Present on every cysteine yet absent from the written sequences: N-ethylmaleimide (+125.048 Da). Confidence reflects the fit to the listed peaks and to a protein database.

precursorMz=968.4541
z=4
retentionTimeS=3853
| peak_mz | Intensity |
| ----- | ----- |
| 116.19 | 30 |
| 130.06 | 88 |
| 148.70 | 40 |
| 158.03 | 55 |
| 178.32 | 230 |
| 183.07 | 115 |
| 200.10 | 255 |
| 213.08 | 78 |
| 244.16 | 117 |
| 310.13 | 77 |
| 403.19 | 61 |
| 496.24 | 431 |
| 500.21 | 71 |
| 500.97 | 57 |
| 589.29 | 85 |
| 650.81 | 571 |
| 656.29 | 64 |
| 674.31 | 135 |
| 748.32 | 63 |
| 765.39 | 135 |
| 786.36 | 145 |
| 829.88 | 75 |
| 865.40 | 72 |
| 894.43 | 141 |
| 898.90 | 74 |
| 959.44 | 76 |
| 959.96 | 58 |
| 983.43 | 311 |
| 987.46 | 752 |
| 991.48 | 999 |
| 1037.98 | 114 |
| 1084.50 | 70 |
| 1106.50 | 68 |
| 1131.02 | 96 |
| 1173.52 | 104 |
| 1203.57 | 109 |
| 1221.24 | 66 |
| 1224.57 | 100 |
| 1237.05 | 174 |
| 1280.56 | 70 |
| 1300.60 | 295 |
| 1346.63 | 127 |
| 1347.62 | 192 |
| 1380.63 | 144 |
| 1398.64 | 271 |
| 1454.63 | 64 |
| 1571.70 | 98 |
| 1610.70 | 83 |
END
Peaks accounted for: y2 +PK (244.16), y8 (894.43), y9 +P (991.48), y9++ (496.24), y10 +D (1106.50), y11 +P (1203.57), y12 +P (1300.60), y12++ (650.81), y15 +PSS (1571.70), y15++ (786.36), y16++ +S (829.88), y19++ +PAF (987.46), y20++ +T (1037.98), y21++ +W (1131.02), y23++ +PD (1237.05), y24++ +S (1280.56), y28++ (1454.63), y35+++ (1224.57), b2 +AQ (200.10), b7 (765.39), b14 (1398.64), b17++ +PDW (898.90), b2-NH3 (183.07), b14-H2O (1380.63), int PD (213.08), int PPD (310.13), int PAFS (403.19), int PDWT (500.21)
Interpretation: AQMLALHPTSSSSSPDWTPAFSPSSPPDPPQSSNHPK - good, 90%
Monoisotopic mass: 3869.7955 Da; Intensity explained: 74%; Cleavages seen: 16 of 36; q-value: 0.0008; Neutral mass: 3869.787 Da; Residues whose order the peaks leave open: A1-Q2, M3-H7, P8-T9, P15-D16, P19-F21, P23-S25, P30-H35, P36-K37

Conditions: The study's record names Yarrowia lipolytica and Rhodotorula toruloides. Sample details: strain: IFO0880; material: cells; method: label-free data-dependent acquisition, Orbitrap Fusion Lumos. Protein digestion was performed with trypsin. Ions fragmented via HCD.